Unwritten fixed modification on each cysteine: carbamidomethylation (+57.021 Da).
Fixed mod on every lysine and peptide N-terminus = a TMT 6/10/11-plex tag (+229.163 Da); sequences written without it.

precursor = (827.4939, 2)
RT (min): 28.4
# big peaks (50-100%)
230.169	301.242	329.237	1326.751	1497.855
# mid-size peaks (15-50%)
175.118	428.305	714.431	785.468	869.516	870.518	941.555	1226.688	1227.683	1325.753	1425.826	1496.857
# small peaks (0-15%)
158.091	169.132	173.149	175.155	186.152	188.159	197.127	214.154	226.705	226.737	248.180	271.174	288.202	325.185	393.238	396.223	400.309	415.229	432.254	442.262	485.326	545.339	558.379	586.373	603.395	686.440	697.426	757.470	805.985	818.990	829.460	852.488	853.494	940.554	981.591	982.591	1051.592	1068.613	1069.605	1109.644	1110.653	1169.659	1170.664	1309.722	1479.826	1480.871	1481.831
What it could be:
1) VVGTQAPVQLGSLR | 99%
PTMs: only the fixed ones | Elemental formula: C70[13C]4H129N20[15N]O21 | Monoisotopic mass: 1652.9776 Da | Bonds covered: 11 of 13 | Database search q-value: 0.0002 | Source protein: GDP-mannose 3,5-epimerase (At5g28840, Q93VR3) | Species: Arabidopsis thaliana
Explained peaks:
158.091	y(1)-NH3
169.132	int(PV-CO)
175.118	y(1)
197.127	int(PV)
230.169	tag ion
271.174	y(2)-NH3
288.202	y(2)
301.242	a(1)
325.185	int(PVQ)
329.237	b(1)
396.223	int(QAPV)
400.309	a(2)
415.229	y(4)-NH3
428.305	b(2)
432.254	y(4)
485.326	b(3)
545.339	y(5)
558.379	a(4)
586.373	b(4)
686.440	a(5)
714.431	b(5)
757.470	a(6)
785.468	b(6)
852.488	y(8)-NH3
869.516	y(8)
940.554	y(9)
981.591	b(8)
1051.592	y(10)-NH3
1068.613	y(10)
1109.644	b(9)
1169.659	y(11)
1226.688	y(12)
1325.753	y(13)

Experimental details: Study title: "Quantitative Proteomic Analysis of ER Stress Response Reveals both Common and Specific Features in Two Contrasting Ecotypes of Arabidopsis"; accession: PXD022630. This sample is of Arabidopsis thaliana origin. Recorded for this sample: material: whole seedlings. Enzyme: trypsin. Instrument: Q Exactive; fragmentation: HCD.